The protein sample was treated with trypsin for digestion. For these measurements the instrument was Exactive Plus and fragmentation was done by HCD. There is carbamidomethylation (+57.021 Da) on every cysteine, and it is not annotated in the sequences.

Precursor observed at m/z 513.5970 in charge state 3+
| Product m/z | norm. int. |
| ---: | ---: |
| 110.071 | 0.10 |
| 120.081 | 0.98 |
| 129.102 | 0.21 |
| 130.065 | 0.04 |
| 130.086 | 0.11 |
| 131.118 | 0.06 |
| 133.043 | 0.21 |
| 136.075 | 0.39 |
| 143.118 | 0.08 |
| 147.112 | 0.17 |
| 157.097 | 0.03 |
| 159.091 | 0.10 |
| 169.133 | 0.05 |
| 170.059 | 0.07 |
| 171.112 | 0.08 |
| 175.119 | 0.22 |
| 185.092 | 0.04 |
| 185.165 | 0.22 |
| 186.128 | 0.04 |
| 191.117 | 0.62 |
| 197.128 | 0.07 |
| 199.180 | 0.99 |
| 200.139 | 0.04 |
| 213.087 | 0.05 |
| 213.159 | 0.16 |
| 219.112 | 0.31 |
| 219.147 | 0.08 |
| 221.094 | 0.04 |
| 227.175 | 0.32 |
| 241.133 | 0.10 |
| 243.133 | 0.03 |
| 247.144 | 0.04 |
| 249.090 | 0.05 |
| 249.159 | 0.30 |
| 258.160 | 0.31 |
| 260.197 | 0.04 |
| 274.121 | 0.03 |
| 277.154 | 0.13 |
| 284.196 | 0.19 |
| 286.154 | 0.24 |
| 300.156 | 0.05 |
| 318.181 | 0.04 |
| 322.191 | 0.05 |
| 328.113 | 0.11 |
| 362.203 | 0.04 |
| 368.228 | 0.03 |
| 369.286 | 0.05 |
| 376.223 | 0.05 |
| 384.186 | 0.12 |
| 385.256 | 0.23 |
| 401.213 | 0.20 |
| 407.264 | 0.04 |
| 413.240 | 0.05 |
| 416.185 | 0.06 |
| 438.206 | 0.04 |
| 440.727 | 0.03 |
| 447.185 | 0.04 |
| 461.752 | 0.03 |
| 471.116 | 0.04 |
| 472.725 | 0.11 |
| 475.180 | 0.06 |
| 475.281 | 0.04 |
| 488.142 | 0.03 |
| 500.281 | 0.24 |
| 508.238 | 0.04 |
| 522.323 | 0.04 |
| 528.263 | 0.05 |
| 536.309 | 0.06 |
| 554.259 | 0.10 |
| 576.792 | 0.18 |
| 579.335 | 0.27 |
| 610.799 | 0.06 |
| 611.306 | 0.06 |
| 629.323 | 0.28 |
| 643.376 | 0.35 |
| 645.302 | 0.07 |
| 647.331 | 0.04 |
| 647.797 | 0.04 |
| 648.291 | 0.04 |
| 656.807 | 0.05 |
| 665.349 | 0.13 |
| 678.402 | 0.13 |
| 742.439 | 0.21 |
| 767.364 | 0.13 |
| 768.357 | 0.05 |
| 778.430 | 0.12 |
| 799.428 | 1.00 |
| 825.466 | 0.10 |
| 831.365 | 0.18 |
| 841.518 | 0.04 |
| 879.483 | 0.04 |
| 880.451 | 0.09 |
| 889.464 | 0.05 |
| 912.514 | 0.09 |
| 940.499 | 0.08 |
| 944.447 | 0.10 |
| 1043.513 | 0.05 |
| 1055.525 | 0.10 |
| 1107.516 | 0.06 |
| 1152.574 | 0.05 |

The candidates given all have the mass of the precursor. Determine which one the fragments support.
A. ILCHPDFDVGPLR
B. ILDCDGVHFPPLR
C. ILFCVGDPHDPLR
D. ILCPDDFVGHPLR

D, ILCPDDFVGHPLR.

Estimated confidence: 99%
Annotation: 110.071 imm H, 120.081 imm F, 133.043 imm C(cam), 175.119 y1, 199.180 a2, 227.175 b2, 328.113 PDD internal, 368.228 y3-NH3, 385.256 y3, 413.240 y7(2+), 438.206 y11(3+), 461.752 y8-H2O(2+), 475.180 PDDF internal, 488.142 CPDD internal, 528.263 y9(2+), 576.792 y10(2+), 579.335 y5, 647.797 y11-H2O(2+), 648.291 y11-NH3(2+), 656.807 y11(2+), 678.402 y6, 825.466 y7, 940.499 y8, 1055.525 y9, 1152.574 y10